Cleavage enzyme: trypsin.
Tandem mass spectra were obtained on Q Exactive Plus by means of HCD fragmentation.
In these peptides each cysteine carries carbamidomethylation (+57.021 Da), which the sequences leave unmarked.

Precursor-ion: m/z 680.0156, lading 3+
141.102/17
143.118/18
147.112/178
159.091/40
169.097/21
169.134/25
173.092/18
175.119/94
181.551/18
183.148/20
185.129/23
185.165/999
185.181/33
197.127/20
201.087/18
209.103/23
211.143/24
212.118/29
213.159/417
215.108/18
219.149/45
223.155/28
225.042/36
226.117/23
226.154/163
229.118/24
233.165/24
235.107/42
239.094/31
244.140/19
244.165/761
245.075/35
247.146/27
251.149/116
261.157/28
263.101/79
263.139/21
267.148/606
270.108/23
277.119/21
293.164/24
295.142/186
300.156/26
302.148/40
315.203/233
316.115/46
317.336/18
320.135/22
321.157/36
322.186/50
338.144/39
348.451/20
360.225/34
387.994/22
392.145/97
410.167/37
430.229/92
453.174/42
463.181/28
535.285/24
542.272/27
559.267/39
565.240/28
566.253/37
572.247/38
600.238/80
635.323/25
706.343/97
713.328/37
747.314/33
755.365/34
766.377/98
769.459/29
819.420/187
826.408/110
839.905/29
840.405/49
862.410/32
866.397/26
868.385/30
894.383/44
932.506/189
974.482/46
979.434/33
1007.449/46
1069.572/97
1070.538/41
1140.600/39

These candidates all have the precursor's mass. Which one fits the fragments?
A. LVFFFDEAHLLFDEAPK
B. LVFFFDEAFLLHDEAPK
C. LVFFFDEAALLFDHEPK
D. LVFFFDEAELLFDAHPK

LVFFFDEAHLLFDEAPK, option A.

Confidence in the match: confident, 98%
Peak labels:
internal AP-CO	141.102
y(1)	147.112
internal AP	169.097
internal EA-CO	173.092
a(2)	185.165
internal EA	201.087
internal AH	209.103
b(2)	213.159
internal HL-CO	223.155
y(2)-H2O	226.154
internal LF-CO	233.165
internal FD-CO	235.107
y(2)	244.165
internal DE	245.075
internal HL	251.149
internal LF	261.157
internal FD	263.101
internal FF-CO	267.148
internal FF	295.142
y(3)	315.203
internal DEA	316.115
internal EAH-H2O	320.135
internal AHL	322.186
internal EAH	338.144
b(3)	360.225
internal FDE	392.145
internal FFD	410.167
internal DEAH	453.174
internal FDEA	463.181
y(9)++	535.285
y(5)	559.267
y(11)++	635.323
y(6)	706.343
y(13)++	766.377
y(7)	819.420
y(14)++	839.905
y(14)++ M+1	840.405
b(14)++	862.410
y(8)	932.506
y(9)	1069.572
y(10)	1140.600